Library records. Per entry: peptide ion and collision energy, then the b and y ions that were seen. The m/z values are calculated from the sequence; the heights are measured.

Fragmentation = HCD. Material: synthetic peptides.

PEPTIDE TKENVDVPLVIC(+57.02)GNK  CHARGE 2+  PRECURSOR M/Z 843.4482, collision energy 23
MZ 147.1128 y 0.067 ion y1
MZ 230.1499 y 0.233 ion b2
MZ 318.1772 y 0.033 ion y3
MZ 359.1925 y 0.100 ion b3
MZ 478.2079 y 0.233 ion y4
MZ 572.3038 y 0.300 ion b5
MZ 591.2919 y 0.200 ion y5
MZ 687.3308 y 0.167 ion b6
MZ 690.3604 y 0.067 ion y6
MZ 786.3992 y 0.533 ion b7
MZ 900.4971 y 1.000 ion y8
MZ 999.5656 y 0.233 ion y9
MZ 1095.6045 y 0.100 ion b10
MZ 1114.5925 y 0.467 ion y10
MZ 1208.6885 y 0.067 ion b11
MZ 1327.7039 y 0.133 ion y12
MZ 1456.7465 y 0.233 ion y13

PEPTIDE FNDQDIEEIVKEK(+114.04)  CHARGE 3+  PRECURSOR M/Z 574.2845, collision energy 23
MZ 261.1557 y 0.080 ion y1
MZ 262.1186 y 0.210 ion b2
MZ 309.1845 y 0.060 ion y4 2+
MZ 365.7265 y 0.150 ion y5 2+
MZ 377.1456 y 0.060 ion b3
MZ 390.1983 y 0.080 ion y2
MZ 430.2478 y 0.100 ion y6 2+
MZ 494.7691 y 0.070 ion y7 2+
MZ 505.2041 y 0.060 ion b4
MZ 518.2933 y 0.440 ion y3
MZ 551.3112 y 0.020 ion y8 2+
MZ 608.8246 y 0.040 ion y9 2+
MZ 617.3617 y 1.000 ion y4
MZ 620.2311 y 0.280 ion b5
MZ 672.8539 y 0.070 ion y10 2+
MZ 730.3674 y 0.190 ion y11 2+
MZ 730.4457 y 0.230 ion y5
MZ 733.3151 y 0.230 ion b6
MZ 787.3889 y 0.150 ion y12 2+
MZ 859.4883 y 0.280 ion y6
MZ 862.3577 y 0.150 ion b7
MZ 988.5309 y 0.130 ion y7
MZ 991.4003 y 0.500 ion b8
MZ 1101.6150 y 0.020 ion y8
MZ 1104.4844 y 0.080 ion b9
MZ 1203.5529 y 0.020 ion b10

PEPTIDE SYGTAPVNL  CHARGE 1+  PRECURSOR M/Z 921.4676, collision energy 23
MZ 246.1448 y 0.050 ion y2
MZ 442.2660 y 1.000 ion y4
MZ 480.2089 y 0.060 ion b5
MZ 513.3031 y 0.120 ion y5
MZ 577.2617 y 0.020 ion b6
MZ 614.3508 y 0.020 ion y6
MZ 671.3723 y 0.060 ion y7
MZ 676.3301 y 0.100 ion b7
MZ 790.3730 y 0.060 ion b8

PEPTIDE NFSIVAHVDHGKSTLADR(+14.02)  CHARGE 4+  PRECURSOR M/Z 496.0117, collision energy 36
MZ 189.1346 y 0.790 ion y1
MZ 262.1186 y 0.080 ion b2
MZ 304.1616 y 0.080 ion y2
MZ 375.1987 y 0.470 ion y3
MZ 431.2431 y 0.070 ion y8 2+
MZ 450.5689 y 0.070 ion y12 3+
MZ 474.2479 y 0.330 ion y13 3+
MZ 488.2827 y 0.380 ion y4
MZ 499.7725 y 0.590 ion y9 2+
MZ 507.2707 y 0.070 ion y14 3+
MZ 557.2860 y 0.070 ion y10 2+
MZ 589.3304 y 0.460 ion y5
MZ 598.3041 y 0.060 ion b17 3+
MZ 606.8202 y 0.420 ion y11 2+
MZ 675.3497 y 0.560 ion y12 2+
MZ 676.3624 y 1.000 ion y6
MZ 710.8682 y 0.670 ion y13 2+
MZ 760.4024 y 0.580 ion y14 2+
MZ 804.4574 y 0.150 ion y7
MZ 861.4789 y 0.410 ion y8
MZ 998.5378 y 0.200 ion y9
MZ 1113.5647 y 0.230 ion y10
MZ 1212.6332 y 0.090 ion y11

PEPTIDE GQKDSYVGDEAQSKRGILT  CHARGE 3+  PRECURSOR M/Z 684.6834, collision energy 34
MZ 120.0655 y 0.413 ion y1
MZ 186.0873 y 0.565 ion b2
MZ 233.1496 y 0.174 ion y2
MZ 314.1823 y 0.152 ion b3
MZ 429.2092 y 0.283 ion b4
MZ 487.2931 y 0.196 ion y9 2+
MZ 551.8144 y 0.217 ion y10 2+
MZ 637.8386 y 0.609 ion y12 2+
MZ 687.3728 y 0.348 ion y13 2+
MZ 768.9045 y 0.370 ion y14 2+
MZ 774.4832 y 0.696 ion y7
MZ 812.4205 y 0.565 ion y15 2+
MZ 869.9340 y 0.848 ion y16 2+
MZ 902.5418 y 0.457 ion y8
MZ 933.9814 y 0.478 ion y17 2+
MZ 973.5789 y 0.478 ion y9
MZ 1102.6215 y 0.413 ion y10
MZ 1217.6484 y 0.174 ion y11
MZ 1274.6699 y 1.000 ion y12

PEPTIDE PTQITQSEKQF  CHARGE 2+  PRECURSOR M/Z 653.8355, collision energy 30
MZ 166.0863 y 0.377 ion y1
MZ 199.1077 y 0.453 ion b2
MZ 294.1448 y 0.358 ion y2
MZ 327.1663 y 1.000 ion b3
MZ 422.2398 y 0.377 ion y3
MZ 440.2504 y 0.434 ion b4
MZ 541.2980 y 0.132 ion b5
MZ 551.2824 y 0.113 ion y4
MZ 554.7853 y 0.057 ion y9 2+
MZ 571.2960 y 0.453 ion b10 2+
MZ 638.3144 y 0.321 ion y5
MZ 669.3566 y 0.151 ion b6
MZ 756.3887 y 0.113 ion b7
MZ 766.3730 y 0.132 ion y6
MZ 867.4207 y 0.698 ion y7
MZ 885.4312 y 0.208 ion b8
MZ 980.5048 y 0.302 ion y8
MZ 1013.5262 y 0.340 ion b9
MZ 1108.5634 y 0.283 ion y9
MZ 1209.6110 y 0.264 ion y10

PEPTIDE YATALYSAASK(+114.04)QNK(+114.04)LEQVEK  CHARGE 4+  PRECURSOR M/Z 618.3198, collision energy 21
MZ 147.1128 y 0.030 ion y1
MZ 235.1077 y 0.350 ion b2
MZ 276.1554 y 0.020 ion y2
MZ 336.1554 y 0.050 ion b3
MZ 373.2082 y 0.020 ion y6 2+
MZ 407.1925 y 0.040 ion b4
MZ 494.2771 y 0.020 ion y7 2+
MZ 520.2766 y 0.160 ion b5
MZ 543.9567 y 0.090 ion y12 3+
MZ 551.2986 y 0.040 ion y8 2+
MZ 567.6357 y 0.100 ion y13 3+
MZ 575.9567 y 0.020 ion b14 3+
MZ 596.6464 y 0.170 ion y14 3+
MZ 615.3279 y 0.050 ion y9 2+
MZ 632.3250 y 0.100 ion y5
MZ 651.0009 y 0.120 ion y15 3+
MZ 683.3399 y 0.050 ion b6
MZ 688.6955 y 0.150 ion y16 3+
MZ 712.3746 y 0.180 ion y17 3+
MZ 736.3968 y 0.080 ion y10 2+
MZ 745.4091 y 0.100 ion y6
MZ 746.0571 y 1.000 ion y18 3+
MZ 769.7361 y 0.270 ion y19 3+
MZ 779.9128 y 0.350 ion y11 2+
MZ 815.4314 y 0.410 ion y12 2+
MZ 841.4091 y 0.060 ion b8
MZ 850.9500 y 0.270 ion y13 2+
MZ 894.4659 y 0.510 ion y14 2+
MZ 975.9976 y 0.230 ion y15 2+
MZ 1032.5397 y 0.100 ion y16 2+

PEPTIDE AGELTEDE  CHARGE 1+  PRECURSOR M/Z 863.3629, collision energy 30
MZ 129.0659 y 0.180 ion b2
MZ 148.0604 y 0.180 ion y1
MZ 258.1085 y 1.000 ion b3
MZ 263.0874 y 0.480 ion y2
MZ 371.1925 y 0.280 ion b4
MZ 472.2402 y 0.230 ion b5
MZ 493.1776 y 0.230 ion y4
MZ 601.2828 y 0.150 ion b6
MZ 716.3098 y 0.180 ion b7

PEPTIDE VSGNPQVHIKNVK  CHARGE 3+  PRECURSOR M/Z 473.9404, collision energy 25
MZ 147.1128 y 0.010 ion y1
MZ 187.1077 y 0.100 ion b2
MZ 358.1721 y 0.020 ion b4
MZ 360.2242 y 0.010 ion y3
MZ 488.3191 y 0.010 ion y4
MZ 531.8246 y 0.300 ion y9 2+
MZ 587.8200 y 0.020 ion b11 2+
MZ 588.8460 y 0.050 ion y10 2+
MZ 601.4032 y 0.010 ion y5
MZ 617.3568 y 0.520 ion y11 2+
MZ 660.8727 y 1.000 ion y12 2+
MZ 738.4621 y 0.030 ion y6
MZ 837.5305 y 0.020 ion y7
MZ 1062.6418 y 0.010 ion y9

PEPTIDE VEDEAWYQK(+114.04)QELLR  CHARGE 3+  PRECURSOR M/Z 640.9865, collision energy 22
MZ 175.1190 y 0.030 ion y1
MZ 229.1183 y 0.270 ion b2
MZ 288.2030 y 0.030 ion y2
MZ 344.1452 y 0.060 ion b3
MZ 401.2871 y 0.030 ion y3
MZ 450.7667 y 0.060 ion y6 2+
MZ 514.7960 y 0.040 ion y7 2+
MZ 530.3297 y 0.050 ion y4
MZ 544.2249 y 0.040 ion b5
MZ 596.3276 y 0.170 ion y8 2+
MZ 658.3882 y 0.060 ion y5
MZ 689.3673 y 0.120 ion y9 2+
MZ 724.8859 y 0.150 ion y10 2+
MZ 730.3043 y 0.030 ion b6
MZ 789.4072 y 0.080 ion y11 2+
MZ 846.9207 y 1.000 ion y12 2+
MZ 893.3676 y 0.030 ion b7
MZ 900.5261 y 0.030 ion y6
MZ 911.4420 y 0.320 ion y13 2+
MZ 1028.5847 y 0.030 ion y7

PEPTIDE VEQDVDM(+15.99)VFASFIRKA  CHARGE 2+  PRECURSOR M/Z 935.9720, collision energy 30
MZ 218.1499 y 0.080 ion y2
MZ 229.1183 y 0.430 ion b2
MZ 357.1768 y 0.180 ion b3
MZ 374.2510 y 0.370 ion y3
MZ 472.2038 y 0.650 ion b4
MZ 487.3351 y 0.130 ion y4
MZ 571.2722 y 0.220 ion b5
MZ 634.4035 y 0.300 ion y5
MZ 650.8395 y 0.080 ion y11 2+
MZ 686.2991 y 0.130 ion b6
MZ 700.3738 y 0.140 ion y12 2+
MZ 721.4355 y 0.500 ion y6
MZ 757.8872 y 0.090 ion y13 2+
MZ 792.4727 y 0.590 ion y7
MZ 821.9165 y 0.320 ion y14 2+
MZ 833.3345 y 0.150 ion b7
MZ 886.4378 y 0.250 ion y15 2+
MZ 891.4482 y 0.080 ion b15 2+
MZ 932.4030 y 0.140 ion b8
MZ 939.5411 y 1.000 ion y8
MZ 1038.6095 y 0.350 ion y9
MZ 1185.6449 y 0.190 ion y10
MZ 1300.6719 y 0.510 ion y11
MZ 1399.7402 y 0.110 ion y12
MZ 1514.7672 y 0.120 ion y13

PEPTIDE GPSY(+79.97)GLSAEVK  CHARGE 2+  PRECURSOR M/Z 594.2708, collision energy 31
MZ 147.1128 y 0.640 ion y1
MZ 155.0815 y 0.470 ion b2
MZ 242.1135 y 0.210 ion b3
MZ 246.1812 y 0.660 ion y2
MZ 375.2238 y 0.120 ion y3
MZ 446.2609 y 0.170 ion y4
MZ 485.1432 y 0.120 ion b4
MZ 517.2337 y 0.090 ion y9 2+
MZ 533.2930 y 0.440 ion y5
MZ 542.1647 y 0.030 ion b5
MZ 565.7601 y 1.000 ion y10 2+
MZ 646.3770 y 0.160 ion y6
MZ 655.2487 y 0.080 ion b6
MZ 703.3985 y 0.800 ion y7
MZ 742.2808 y 0.060 ion b7
MZ 813.3179 y 0.080 ion b8
MZ 942.3605 y 0.190 ion b9
MZ 946.4282 y 0.770 ion y8
MZ 1033.4602 y 0.940 ion y9
MZ 1041.4288 y 0.030 ion b10

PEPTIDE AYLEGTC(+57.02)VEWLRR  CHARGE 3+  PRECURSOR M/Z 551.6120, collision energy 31
MZ 175.1190 y 0.040 ion y1
MZ 235.1077 y 0.220 ion b2
MZ 348.1918 y 0.030 ion b3
MZ 509.7662 y 0.010 ion y7 2+
MZ 560.2900 y 0.030 ion y8 2+
MZ 588.8008 y 0.470 ion y9 2+
MZ 630.3834 y 0.020 ion y4
MZ 653.3221 y 0.650 ion y10 2+
MZ 709.8641 y 1.000 ion y11 2+
MZ 791.3958 y 0.060 ion y12 2+